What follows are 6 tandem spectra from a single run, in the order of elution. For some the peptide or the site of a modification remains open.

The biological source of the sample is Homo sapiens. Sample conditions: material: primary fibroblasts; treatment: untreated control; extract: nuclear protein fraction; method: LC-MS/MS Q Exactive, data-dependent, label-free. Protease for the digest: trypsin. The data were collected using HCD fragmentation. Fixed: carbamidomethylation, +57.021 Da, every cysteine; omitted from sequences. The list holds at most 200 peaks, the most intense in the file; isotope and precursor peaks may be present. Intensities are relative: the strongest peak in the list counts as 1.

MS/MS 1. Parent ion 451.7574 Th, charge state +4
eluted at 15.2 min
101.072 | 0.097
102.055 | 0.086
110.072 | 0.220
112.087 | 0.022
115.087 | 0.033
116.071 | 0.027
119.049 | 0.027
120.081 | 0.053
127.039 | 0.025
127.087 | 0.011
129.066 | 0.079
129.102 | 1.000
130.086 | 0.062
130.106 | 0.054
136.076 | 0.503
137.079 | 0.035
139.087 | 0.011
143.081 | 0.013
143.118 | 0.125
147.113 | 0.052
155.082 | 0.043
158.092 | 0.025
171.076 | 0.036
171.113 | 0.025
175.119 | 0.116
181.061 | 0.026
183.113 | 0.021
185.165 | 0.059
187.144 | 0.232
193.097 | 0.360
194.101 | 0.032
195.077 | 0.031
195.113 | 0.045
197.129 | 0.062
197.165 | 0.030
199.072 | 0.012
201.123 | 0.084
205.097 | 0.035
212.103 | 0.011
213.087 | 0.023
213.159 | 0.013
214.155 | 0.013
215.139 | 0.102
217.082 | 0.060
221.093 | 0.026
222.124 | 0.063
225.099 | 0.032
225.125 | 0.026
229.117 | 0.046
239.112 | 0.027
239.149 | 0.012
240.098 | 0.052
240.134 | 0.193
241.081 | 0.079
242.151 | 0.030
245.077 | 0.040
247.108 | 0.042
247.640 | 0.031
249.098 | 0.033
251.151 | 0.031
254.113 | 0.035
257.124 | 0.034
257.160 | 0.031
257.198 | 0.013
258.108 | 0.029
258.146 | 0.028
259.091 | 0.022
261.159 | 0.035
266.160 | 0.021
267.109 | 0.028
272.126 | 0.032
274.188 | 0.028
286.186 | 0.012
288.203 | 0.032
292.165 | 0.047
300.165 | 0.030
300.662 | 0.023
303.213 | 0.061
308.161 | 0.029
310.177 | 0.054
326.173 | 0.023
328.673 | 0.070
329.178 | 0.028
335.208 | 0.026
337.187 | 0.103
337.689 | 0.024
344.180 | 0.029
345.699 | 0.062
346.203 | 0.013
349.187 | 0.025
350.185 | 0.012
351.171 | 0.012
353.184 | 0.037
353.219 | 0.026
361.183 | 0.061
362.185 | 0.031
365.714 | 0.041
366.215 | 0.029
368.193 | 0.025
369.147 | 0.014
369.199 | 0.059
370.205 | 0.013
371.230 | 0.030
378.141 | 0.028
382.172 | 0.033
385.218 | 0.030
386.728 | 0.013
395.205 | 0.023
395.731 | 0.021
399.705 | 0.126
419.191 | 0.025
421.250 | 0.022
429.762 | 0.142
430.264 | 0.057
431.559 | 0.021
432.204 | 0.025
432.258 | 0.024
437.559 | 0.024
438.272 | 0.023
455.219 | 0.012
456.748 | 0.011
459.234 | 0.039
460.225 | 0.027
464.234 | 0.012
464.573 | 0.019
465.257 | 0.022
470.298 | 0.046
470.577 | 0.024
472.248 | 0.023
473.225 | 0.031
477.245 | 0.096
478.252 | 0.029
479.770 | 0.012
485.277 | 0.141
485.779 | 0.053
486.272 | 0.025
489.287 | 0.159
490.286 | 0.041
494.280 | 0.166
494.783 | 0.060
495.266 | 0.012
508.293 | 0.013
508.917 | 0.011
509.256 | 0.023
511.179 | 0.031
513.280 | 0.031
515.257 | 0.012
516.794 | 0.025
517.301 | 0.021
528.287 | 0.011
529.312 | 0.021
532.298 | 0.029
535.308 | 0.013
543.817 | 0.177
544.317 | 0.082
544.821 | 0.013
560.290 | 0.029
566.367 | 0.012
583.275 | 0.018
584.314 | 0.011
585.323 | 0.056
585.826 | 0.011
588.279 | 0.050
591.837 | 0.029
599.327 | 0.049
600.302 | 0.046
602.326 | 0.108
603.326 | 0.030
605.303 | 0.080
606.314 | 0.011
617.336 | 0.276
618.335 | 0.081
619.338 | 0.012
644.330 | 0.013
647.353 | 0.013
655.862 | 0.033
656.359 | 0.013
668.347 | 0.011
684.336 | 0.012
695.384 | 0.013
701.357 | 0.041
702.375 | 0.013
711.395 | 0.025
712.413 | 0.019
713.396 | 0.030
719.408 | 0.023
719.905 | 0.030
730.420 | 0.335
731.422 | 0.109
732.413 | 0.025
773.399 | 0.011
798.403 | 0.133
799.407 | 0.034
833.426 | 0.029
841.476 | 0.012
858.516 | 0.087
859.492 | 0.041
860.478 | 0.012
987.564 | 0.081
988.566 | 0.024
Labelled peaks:
y1 +K: 147.113
y2 +R: 303.213
y3 +E: 432.258
y5 +QG: 617.336
y6 +L: 730.420
y6²⁺: 365.714
y7 +K: 858.516
y7²⁺: 429.762
y8 +E: 987.564
y8²⁺: 494.280
y9²⁺ +V: 543.817
b2 +GY: 221.093
b3 +K: 349.187
b4 +Q: 477.245
b5 +Q: 605.303
y1-H2O: 129.102
y1-NH3: 130.086
y2-NH3: 286.186
y4-NH3: 472.248
y5-H2O: 599.327
y5-H2O²⁺: 300.165
y5-NH3²⁺: 300.662
y6-H2O: 712.413
y6-NH3: 713.396
y7-NH3²⁺: 421.250
y8-H2O²⁺: 485.277
y9-NH3²⁺: 535.308
y12-H2O²⁺: 719.408
y12-NH3²⁺: 719.905
b4-H2O: 459.234
b5-NH3: 588.279
b6-NH3: 701.357
a2: 193.097
EKL-H2O internal: 353.219
EKL internal: 371.230
KQQ internal: 385.218
LVEK internal: 470.298
imm. Q: 101.072
imm. E: 102.055
imm. R-NH3: 112.087
imm. Y: 136.076
y1-H2O 13C: 130.106
imm. Y 13C: 137.079
a2 13C: 194.101
y6²⁺ 13C: 366.215
y7²⁺ 13C: 430.264
b4 13C: 478.252
y8-H2O²⁺ 13C: 485.779
y8²⁺ 13C: 494.783
y9²⁺ 13C: 544.317
y9²⁺ 13C2: 544.821
y5 13C: 618.335
y5 13C2: 619.338
y6 13C: 731.422
y8 13C: 988.566
Best candidate: GYKQQLVEKLQGERK
Assignment confidence: confident

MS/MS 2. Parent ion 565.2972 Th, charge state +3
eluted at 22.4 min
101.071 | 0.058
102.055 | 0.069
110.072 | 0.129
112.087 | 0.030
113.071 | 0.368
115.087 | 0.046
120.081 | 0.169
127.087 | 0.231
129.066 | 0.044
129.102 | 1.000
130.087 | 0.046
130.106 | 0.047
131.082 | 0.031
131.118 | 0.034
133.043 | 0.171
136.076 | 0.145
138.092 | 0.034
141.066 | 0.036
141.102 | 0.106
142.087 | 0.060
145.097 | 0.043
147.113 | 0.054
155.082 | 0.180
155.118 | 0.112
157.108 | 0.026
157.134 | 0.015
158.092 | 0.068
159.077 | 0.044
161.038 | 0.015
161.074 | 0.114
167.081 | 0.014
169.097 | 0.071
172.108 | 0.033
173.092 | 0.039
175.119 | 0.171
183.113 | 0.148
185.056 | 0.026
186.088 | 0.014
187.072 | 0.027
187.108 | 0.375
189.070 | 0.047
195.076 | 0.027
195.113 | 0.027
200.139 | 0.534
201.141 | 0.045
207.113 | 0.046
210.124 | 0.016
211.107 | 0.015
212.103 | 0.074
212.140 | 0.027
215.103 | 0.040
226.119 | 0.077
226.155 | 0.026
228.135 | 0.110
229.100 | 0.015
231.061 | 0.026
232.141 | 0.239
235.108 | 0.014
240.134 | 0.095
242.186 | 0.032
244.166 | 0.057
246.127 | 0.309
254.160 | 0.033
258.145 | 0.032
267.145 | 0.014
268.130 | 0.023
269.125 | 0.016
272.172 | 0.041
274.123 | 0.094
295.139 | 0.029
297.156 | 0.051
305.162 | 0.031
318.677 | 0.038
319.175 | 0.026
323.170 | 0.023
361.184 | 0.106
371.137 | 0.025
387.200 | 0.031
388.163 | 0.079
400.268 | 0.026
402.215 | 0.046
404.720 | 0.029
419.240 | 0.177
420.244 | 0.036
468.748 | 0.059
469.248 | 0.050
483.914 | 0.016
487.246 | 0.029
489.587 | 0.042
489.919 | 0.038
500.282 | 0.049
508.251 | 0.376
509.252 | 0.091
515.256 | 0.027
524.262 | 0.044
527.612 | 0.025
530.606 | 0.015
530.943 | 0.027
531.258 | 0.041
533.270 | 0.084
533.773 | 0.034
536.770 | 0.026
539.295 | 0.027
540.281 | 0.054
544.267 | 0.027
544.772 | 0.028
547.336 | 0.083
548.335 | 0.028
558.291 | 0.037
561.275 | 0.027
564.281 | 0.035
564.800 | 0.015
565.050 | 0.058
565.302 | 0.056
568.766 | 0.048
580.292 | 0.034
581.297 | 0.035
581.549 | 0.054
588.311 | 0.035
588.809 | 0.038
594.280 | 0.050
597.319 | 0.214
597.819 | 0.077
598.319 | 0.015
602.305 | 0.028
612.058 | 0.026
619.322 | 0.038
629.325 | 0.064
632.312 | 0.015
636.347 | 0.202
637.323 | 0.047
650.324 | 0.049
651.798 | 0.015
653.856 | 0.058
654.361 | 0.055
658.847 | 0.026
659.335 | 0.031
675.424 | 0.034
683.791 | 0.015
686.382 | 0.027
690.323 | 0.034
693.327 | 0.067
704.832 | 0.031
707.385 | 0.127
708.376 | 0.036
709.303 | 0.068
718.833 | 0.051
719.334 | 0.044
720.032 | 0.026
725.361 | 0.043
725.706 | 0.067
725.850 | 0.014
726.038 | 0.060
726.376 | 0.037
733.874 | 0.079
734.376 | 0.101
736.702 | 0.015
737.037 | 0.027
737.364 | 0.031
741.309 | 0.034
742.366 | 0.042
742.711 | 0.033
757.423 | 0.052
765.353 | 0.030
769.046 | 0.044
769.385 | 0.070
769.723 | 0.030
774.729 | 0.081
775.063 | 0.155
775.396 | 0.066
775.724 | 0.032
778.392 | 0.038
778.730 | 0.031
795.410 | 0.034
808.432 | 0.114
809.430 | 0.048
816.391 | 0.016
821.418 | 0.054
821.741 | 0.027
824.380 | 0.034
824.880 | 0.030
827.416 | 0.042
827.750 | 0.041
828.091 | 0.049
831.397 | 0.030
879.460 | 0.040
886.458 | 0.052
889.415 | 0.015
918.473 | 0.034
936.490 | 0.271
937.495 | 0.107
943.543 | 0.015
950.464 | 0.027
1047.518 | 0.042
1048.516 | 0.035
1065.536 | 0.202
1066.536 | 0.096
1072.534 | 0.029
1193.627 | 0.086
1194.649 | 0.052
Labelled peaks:
y1 +R: 175.119
y2 +G: 232.141
y3 +E: 361.184
y4 +F: 508.251
y5 +K: 636.347
y5²⁺: 318.677
y6 +A: 707.385
y7 +T: 808.432
y7²⁺: 404.720
y9 +GA: 936.490
y9²⁺: 468.748
y10 +E: 1065.536
y10²⁺: 533.270
y11 +K: 1193.627
y11²⁺: 597.319
y12²⁺ +I: 653.856
y13²⁺ +C: 733.874
y13³⁺: 489.587
b2 +NL: 228.135
b3 +C: 388.163
y1-H2O: 157.108
y1-NH3: 158.092
y5-NH3: 619.322
y9-H2O: 918.473
y10-H2O: 1047.518
y10-H2O²⁺: 524.262
y11-H2O²⁺: 588.311
y11-NH3²⁺: 588.809
y13-NH3²⁺: 725.361
b2-H2O: 210.124
b2-NH3: 211.107
b3-NH3: 371.137
a2: 200.139
CIK internal: 402.215
CIKE internal: 531.258
imm. E: 102.055
imm. R-NH3: 112.087
imm. F: 120.081
imm. C(cam): 133.043
a2 13C: 201.141
y9²⁺ 13C: 469.248
y13³⁺ 13C: 489.919
y4 13C: 509.252
y10²⁺ 13C: 533.773
y11²⁺ 13C: 597.819
y11²⁺ 13C2: 598.319
y12²⁺ 13C: 654.361
y13²⁺ 13C: 734.376
y7 13C: 809.430
y9 13C: 937.495
y10-H2O 13C: 1048.516
y10 13C: 1066.536
Best candidate: NLCIKEGATAKFEGR
Assignment confidence: confident

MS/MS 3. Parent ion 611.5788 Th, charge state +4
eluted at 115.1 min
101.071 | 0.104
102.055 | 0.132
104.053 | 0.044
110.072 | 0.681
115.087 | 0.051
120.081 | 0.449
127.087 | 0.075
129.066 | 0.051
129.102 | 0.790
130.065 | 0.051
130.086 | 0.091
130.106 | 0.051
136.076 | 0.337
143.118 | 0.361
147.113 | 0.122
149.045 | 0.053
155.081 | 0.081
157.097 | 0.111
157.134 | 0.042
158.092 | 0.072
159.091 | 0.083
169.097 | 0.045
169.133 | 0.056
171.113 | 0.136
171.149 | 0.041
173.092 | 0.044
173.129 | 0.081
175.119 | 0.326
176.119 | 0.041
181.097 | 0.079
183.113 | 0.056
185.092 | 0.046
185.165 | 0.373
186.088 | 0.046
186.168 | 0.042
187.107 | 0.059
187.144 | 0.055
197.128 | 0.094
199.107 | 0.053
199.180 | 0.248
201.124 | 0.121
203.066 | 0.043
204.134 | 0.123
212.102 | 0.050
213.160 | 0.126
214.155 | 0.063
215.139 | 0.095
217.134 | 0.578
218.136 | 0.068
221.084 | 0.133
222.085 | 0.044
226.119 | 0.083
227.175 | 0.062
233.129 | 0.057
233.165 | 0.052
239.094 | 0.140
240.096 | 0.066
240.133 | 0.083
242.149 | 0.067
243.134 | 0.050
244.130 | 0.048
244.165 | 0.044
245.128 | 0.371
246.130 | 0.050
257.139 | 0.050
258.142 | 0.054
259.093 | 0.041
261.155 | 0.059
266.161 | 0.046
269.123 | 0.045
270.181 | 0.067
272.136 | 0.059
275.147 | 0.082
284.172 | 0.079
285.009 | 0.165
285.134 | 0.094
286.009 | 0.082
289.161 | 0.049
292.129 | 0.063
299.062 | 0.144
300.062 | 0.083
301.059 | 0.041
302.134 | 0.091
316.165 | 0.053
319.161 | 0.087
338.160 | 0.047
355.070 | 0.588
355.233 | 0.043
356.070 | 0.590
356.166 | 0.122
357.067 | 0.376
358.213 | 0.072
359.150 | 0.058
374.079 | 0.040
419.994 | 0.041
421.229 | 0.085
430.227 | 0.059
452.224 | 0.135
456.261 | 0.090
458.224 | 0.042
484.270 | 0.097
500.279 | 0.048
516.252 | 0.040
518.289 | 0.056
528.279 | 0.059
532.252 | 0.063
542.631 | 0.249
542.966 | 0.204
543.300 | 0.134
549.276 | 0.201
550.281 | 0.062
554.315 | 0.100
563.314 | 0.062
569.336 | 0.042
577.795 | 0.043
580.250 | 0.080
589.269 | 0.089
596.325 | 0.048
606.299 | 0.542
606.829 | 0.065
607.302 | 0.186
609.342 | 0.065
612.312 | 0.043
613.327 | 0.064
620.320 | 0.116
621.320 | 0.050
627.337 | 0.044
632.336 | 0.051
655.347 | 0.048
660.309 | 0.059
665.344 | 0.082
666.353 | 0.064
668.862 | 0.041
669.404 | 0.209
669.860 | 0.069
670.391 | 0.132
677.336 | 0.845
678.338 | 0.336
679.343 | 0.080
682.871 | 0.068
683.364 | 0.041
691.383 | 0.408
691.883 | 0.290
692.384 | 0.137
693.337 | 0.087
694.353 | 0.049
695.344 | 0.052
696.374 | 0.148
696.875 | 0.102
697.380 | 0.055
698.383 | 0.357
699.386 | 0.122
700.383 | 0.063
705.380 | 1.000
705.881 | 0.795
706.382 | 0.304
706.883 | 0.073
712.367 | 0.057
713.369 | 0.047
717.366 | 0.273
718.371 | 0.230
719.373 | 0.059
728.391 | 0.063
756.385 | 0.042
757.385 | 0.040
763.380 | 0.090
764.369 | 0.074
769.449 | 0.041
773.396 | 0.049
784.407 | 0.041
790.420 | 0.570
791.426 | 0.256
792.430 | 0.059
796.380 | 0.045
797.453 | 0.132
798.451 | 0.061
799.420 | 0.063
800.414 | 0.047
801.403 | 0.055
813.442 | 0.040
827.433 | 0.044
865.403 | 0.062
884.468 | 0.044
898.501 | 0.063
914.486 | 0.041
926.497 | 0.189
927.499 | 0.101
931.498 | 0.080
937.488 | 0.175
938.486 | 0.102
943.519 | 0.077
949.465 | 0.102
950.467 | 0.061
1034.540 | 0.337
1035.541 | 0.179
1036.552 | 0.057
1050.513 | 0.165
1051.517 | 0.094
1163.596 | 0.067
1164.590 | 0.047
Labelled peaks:
y1 +R: 175.119
y2 +N: 289.161
y3 +Y: 452.224
y4 +P: 549.276
y5 +G: 606.299
y6 +A: 677.336
y7 +I: 790.420
y8 +F: 937.488
y9 +P: 1034.540
b2 +AV: 171.113
b4 +ER: 456.261
b5 +L: 569.336
b6 +E: 698.383
b7 +V: 797.453
b8 +E: 926.497
b10²⁺ +KA: 563.314
b12²⁺ +FH: 705.380
b14²⁺ +PF: 827.433
y1-NH3: 158.092
y2-NH3: 272.136
y4-NH3: 532.252
y5-NH3: 589.269
y6-NH3: 660.309
y7-NH3: 773.396
y10-NH3²⁺: 577.795
b10-H2O²⁺: 554.315
b12-H2O²⁺: 696.374
a2: 143.118
a6: 670.391
a8: 898.501
AG-CO internal: 101.071
GP-CO internal: 127.087
AG internal: 129.066
GP internal: 155.081
LE-CO internal: 215.139
PF-CO internal: 217.134
AGP internal: 226.119
EK-H2O internal: 240.133
IAG internal: 242.149
LE internal: 243.134
PF internal: 245.128
FH-CO internal: 257.139
EK internal: 258.142
FH internal: 285.134
PFI internal: 358.213
KAFH internal: 484.270
ERLE internal: 528.279
imm. E: 102.055
imm. H: 110.072
imm. F: 120.081
imm. Y: 136.076
PF-CO internal 13C: 218.136
PF internal 13C: 246.130
y4 13C: 550.281
y5 13C: 607.302
y6 13C: 678.338
y6 13C2: 679.343
b12-H2O²⁺ 13C: 696.875
b12-H2O²⁺ 13C2: 697.380
b6 13C: 699.386
b6 13C2: 700.383
b12²⁺ 13C: 705.881
b12²⁺ 13C2: 706.382
b12²⁺ 13C3: 706.883
y7 13C: 791.426
y7 13C2: 792.430
b7 13C: 798.451
b8 13C: 927.499
y8 13C: 938.486
y9 13C: 1035.541
y9 13C2: 1036.552
Best candidate: AVERLEVEKAFHPFIAGPYNR
Assignment confidence: confident

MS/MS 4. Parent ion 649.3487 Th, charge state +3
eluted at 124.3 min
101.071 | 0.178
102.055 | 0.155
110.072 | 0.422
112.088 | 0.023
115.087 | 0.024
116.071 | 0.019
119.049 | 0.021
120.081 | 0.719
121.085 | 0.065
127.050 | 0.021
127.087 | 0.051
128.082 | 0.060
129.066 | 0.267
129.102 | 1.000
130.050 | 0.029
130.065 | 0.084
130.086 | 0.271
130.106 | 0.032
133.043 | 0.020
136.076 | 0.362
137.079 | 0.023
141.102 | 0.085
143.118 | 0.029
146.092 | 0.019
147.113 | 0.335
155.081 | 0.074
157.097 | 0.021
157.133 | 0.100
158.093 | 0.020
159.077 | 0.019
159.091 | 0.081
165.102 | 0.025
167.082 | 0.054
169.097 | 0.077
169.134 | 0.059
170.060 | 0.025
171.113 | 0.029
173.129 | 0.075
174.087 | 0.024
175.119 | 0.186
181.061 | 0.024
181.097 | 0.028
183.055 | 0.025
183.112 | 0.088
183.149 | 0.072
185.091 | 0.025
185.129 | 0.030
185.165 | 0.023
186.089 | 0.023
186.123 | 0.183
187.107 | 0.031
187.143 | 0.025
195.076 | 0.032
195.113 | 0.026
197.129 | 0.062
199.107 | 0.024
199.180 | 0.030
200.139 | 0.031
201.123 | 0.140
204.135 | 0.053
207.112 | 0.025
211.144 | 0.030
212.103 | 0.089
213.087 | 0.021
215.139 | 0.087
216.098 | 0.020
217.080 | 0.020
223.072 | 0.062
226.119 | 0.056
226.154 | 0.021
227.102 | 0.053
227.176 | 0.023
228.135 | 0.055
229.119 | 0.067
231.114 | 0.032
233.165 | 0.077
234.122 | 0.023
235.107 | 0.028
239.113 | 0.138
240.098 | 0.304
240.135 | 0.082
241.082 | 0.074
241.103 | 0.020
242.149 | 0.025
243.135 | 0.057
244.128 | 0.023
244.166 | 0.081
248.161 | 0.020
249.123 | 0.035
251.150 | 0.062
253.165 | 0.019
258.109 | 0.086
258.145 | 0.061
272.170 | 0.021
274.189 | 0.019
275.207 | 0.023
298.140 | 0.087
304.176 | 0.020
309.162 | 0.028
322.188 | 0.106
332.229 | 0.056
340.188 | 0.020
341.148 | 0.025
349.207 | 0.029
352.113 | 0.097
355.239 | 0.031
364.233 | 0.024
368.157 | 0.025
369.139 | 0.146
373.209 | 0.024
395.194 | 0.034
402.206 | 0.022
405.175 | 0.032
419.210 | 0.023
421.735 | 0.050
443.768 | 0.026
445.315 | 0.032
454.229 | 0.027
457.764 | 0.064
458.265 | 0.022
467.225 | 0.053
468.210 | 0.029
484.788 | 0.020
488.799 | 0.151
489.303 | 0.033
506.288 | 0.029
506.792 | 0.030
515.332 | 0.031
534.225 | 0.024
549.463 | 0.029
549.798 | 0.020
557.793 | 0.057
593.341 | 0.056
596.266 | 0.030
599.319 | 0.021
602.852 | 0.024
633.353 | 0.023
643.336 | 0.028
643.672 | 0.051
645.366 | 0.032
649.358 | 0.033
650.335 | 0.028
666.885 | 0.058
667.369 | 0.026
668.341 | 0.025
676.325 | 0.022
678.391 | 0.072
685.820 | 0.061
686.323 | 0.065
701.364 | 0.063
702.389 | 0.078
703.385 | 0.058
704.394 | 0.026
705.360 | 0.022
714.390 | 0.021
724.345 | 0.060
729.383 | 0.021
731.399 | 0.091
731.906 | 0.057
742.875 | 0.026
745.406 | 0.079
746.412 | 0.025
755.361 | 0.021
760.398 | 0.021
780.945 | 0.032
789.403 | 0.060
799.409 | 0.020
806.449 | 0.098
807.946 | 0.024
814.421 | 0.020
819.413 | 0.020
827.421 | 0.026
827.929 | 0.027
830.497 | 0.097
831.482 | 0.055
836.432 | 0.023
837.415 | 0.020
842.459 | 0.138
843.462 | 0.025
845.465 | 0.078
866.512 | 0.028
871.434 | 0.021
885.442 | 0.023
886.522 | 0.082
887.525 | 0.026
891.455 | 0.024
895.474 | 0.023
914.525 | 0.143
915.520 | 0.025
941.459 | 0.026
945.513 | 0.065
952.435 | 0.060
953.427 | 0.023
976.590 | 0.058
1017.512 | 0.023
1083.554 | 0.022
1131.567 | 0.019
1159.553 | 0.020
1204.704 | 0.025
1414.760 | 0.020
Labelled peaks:
y1 +K: 147.113
y2 +K: 275.207
y3 +G: 332.229
y4 +L: 445.315
y8: 976.590
y8²⁺: 488.799
y10 +LD: 1204.704
y10²⁺: 602.852
y11²⁺ +Q: 666.885
y12²⁺ +E: 731.399
y13²⁺ +V: 780.945
y14²⁺ +E: 845.465
b14²⁺: 836.432
y1-H2O: 129.102
y1-NH3: 130.086
b2-H2O: 239.113
b2-NH3: 240.098
b3-H2O: 368.157
b3-NH3: 369.139
b4-H2O: 467.225
b4-NH3: 468.210
b5-H2O: 596.266
b7-H2O: 837.415
b8-H2O: 952.435
b11-H2O²⁺: 685.820
b11-NH3²⁺: 686.323
b13-NH3²⁺: 799.409
b14-H2O²⁺: 827.421
b15-H2O²⁺: 891.455
a1: 101.071
precursor-H2O³⁺: 643.336
precursor-NH3³⁺: 643.672
imm. E: 102.055
imm. R-NH3: 112.088
imm. F: 120.081
imm. F 13C: 121.085
b2-NH3 13C: 241.103
y8²⁺ 13C: 489.303
y12²⁺ 13C: 731.906
b14-H2O²⁺ 13C: 827.929
Best candidate: QQEVEQLDFRDLLGKK
Assignment confidence: confident

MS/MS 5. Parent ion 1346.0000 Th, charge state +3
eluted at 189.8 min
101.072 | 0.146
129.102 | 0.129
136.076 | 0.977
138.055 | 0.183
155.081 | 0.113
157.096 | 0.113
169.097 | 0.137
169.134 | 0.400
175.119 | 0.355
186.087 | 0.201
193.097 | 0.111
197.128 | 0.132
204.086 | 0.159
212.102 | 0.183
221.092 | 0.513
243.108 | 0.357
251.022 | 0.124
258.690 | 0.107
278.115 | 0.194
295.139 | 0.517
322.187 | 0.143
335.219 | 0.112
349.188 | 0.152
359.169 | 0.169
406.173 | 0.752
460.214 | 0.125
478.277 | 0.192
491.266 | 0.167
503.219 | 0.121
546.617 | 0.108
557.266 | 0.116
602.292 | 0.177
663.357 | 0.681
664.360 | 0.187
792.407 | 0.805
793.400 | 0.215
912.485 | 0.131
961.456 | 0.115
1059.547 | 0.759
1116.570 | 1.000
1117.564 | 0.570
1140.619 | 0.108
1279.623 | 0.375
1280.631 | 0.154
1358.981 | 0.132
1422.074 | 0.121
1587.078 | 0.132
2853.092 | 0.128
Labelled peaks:
y1 +R: 175.119
y2 +F: 322.187
y4 +GV: 478.277
y6 +GQ: 663.357
y7 +E: 792.407
y10 +PGI: 1059.547
y11 +G: 1116.570
y12 +Y: 1279.623
b2 +YG: 221.092
b3 +G: 278.115
b4 +Q: 406.173
b5 +P: 503.219
b6 +V: 602.292
a2: 193.097
GV-CO internal: 129.102
GP internal: 155.081
GV internal: 157.096
PA internal: 169.097
PV-CO internal: 169.134
GQ internal: 186.087
PV internal: 197.128
PN internal: 212.102
GGQ internal: 243.108
PNF internal: 359.169
imm. Q: 101.072
imm. Y: 136.076
y6 13C: 664.360
y11 13C: 1117.564
y12 13C: 1280.631
Best candidate: YGGQPVPNFPSKLQVEPAVDTSGVQCYGPGIEGQGVFR isolated at M+1
Assignment confidence: likely
Not ruled out: YGGQPVPN[Deamidated]FPSKLQVEPAVDTSGVQCYGPGIEGQGVFR [unlikely]
The extra dalton could be deamidation or an isotope peak.

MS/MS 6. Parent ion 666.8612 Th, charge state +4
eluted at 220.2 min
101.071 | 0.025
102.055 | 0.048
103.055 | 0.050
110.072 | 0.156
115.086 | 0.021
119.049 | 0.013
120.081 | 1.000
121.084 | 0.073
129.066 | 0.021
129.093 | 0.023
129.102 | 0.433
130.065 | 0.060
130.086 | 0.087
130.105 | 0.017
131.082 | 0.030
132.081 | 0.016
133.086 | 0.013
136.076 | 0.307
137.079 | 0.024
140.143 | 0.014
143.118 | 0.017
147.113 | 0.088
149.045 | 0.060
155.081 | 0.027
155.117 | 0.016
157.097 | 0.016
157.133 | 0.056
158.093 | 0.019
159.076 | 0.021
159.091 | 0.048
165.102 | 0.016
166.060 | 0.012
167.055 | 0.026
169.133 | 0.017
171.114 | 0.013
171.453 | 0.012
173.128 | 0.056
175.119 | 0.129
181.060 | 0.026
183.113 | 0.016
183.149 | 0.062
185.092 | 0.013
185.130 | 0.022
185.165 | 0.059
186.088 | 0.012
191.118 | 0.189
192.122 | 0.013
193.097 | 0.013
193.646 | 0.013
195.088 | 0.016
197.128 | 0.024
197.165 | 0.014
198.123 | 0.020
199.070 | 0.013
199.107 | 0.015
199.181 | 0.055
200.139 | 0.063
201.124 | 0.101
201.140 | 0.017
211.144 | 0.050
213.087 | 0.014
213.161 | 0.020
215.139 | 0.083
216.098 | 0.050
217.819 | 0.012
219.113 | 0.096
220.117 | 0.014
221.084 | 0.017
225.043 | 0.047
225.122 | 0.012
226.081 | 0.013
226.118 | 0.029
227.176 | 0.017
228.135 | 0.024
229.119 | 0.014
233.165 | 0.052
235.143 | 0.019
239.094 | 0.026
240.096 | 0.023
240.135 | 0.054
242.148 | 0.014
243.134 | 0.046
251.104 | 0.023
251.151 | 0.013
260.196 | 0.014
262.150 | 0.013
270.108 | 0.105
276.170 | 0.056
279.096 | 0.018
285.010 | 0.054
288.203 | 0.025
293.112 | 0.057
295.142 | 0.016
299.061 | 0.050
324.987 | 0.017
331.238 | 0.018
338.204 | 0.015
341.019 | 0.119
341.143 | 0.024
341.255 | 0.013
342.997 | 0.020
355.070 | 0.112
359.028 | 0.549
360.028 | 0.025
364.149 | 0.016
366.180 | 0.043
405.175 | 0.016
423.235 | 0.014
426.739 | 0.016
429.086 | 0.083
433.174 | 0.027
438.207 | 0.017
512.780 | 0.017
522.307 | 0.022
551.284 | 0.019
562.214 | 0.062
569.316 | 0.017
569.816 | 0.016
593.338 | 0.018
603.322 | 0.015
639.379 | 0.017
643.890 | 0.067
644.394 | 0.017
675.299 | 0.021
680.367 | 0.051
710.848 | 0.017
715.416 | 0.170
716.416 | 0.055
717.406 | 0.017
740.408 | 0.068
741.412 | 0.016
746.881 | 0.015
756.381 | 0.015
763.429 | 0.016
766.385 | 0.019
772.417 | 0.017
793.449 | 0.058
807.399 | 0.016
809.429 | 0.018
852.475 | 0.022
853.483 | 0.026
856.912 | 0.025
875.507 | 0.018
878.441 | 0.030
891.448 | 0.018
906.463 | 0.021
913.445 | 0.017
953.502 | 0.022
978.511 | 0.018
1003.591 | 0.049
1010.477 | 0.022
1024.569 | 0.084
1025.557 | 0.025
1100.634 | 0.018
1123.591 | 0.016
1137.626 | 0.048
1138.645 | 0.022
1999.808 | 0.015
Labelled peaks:
y1 +K: 147.113
y2 +L: 260.196
y3 +A: 331.238
y6 +PTW: 715.416
y7 +H: 852.475
y7²⁺: 426.739
y8 +T: 953.502
y9 +A: 1024.569
y9²⁺: 512.780
y10 +L: 1137.626
y10²⁺: 569.316
y16²⁺: 906.463
b2 +FA: 219.113
b3 +F: 366.180
b6 +FKV: 740.408
b7 +L: 853.483
y1-H2O: 129.102
y1-NH3: 130.086
a2: 191.118
PGD internal: 270.108
KVL internal: 341.255
FFK internal: 423.235
PGDY internal: 433.174
FFKV internal: 522.307
PGDYE internal: 562.214
PGDYEI internal: 675.299
imm. E: 102.055
imm. H: 110.072
imm. F: 120.081
imm. Y: 136.076
imm. W: 159.091
imm. F 13C: 121.084
y1-H2O 13C: 130.105
imm. Y 13C: 137.079
a2 13C: 192.122
b2 13C: 220.117
y10²⁺ 13C: 569.816
y6 13C: 716.416
b6 13C: 741.412
Best candidate: FAFFKVLPGDYEILATHPTWALK
Assignment confidence: confident